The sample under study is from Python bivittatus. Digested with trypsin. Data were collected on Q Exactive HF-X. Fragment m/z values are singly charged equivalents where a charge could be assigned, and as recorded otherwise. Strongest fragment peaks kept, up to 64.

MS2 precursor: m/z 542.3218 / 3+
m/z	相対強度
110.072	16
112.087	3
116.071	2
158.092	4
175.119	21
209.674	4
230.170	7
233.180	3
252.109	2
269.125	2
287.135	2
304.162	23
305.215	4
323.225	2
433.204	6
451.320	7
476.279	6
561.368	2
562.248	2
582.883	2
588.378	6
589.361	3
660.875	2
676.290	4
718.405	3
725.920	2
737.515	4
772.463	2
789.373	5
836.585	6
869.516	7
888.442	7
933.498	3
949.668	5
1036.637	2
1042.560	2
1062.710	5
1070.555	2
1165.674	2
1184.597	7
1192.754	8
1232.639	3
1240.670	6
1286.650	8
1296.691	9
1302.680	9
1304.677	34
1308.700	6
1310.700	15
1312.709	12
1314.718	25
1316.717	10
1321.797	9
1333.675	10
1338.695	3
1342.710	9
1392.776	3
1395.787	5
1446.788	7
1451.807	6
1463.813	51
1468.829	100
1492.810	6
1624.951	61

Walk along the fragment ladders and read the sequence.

The neutral mass is 1623.944 Da for the 3+ precursor at m/z 542.3218.

Starting from water plus a proton (19.018), the y series reads from the C-terminus:
y1 175.119: +156.101 = R
y2 304.162: +129.043 = E
y3 433.204: +129.042 = E
y4 562.248: +129.044 = E
y5 676.290: +114.042 = N
y6 789.373: +113.083 = L/I
y7 888.442: +99.069 = V
Remaining mass between the last y ion and MH+: 736.51 = K(+304.21) with the terminal +304.21

b series | from N-terminus | start H+ (1.007):
b1 737.515: +736.508 = K(+304.21) with the terminal +304.21
b2 836.585: +99.070 = V
b3 949.668: +113.083 = L/I
b5 1192.754: +243.086 = a gap (could be D + Q, or E + N, or G + W, in either order)
b6 1321.797: +129.043 = E
From the last b ion up to MH+ less water: 285.14 = a gap (could be E + R, or V + W, in either order)

Peptide matched to the spectrum: [TMTpro]-K[TMTpro]VLNEEER, computed mass 1623.944 Da. Caveat: nothing in these steps tells L from I.

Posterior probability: 0.99
Labelled peaks: immonium R-NH3 112.087, y1-NH3 158.092, y1 175.119, y2-NH3 287.135, y2 304.162, intact tag 305.215, y3 433.204, y4 562.248, y5 676.290, b7++ 725.920, b1 737.515, y6 789.373, b2 836.585, y7 888.442, b3 949.668, b5 1192.754, b6 1321.797, precursor 1624.951